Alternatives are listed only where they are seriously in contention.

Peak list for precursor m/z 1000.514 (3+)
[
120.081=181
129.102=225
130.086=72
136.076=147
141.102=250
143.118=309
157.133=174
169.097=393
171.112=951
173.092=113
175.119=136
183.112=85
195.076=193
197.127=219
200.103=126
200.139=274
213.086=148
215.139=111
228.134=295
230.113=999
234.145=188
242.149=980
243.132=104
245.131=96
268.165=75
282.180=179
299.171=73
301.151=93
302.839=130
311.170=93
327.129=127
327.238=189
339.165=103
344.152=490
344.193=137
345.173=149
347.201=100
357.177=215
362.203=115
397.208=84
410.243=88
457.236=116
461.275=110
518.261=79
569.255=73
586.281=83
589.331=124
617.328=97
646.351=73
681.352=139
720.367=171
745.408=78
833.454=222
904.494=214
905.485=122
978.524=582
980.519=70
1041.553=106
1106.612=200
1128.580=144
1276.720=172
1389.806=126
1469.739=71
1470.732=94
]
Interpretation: TQNIELTAQYDFADLGIKPSLGYVQSK
Est. probability: 90%
Alternatives: none
Marked peaks:
234.15 y2
362.20 y3
461.28 y4
681.35 y6
978.52 y9
1106.61 y10
1276.72 y12
1389.81 y13
230.11 b2
344.15 b3
457.24 b4
586.28 b5
129.10 y1-H2O
130.09 y1-NH3
344.19 y3-H2O
345.17 y3-NH3
173.09 y3-NH3++
213.09 b2-NH3
327.13 b3-NH3
569.26 b5-NH3
301.15 int. TAQ
339.17 int. NIE-H2O
357.18 int. NIE
518.26 int. PSLGY
617.33 int. PSLGYV
120.08 F immonium
136.08 Y immonium

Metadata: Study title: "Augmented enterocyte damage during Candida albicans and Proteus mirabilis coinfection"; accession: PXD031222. Species in the dataset: Candida albicans and Proteus mirabilis HI4320. Recorded for this sample: strain: HI4320; medium: KBM cell culture medium; treatment: none (unconditioned medium); time: 5 h. Enzyme: trypsin. The mass spectrometer used for acquisition was Q Exactive HF.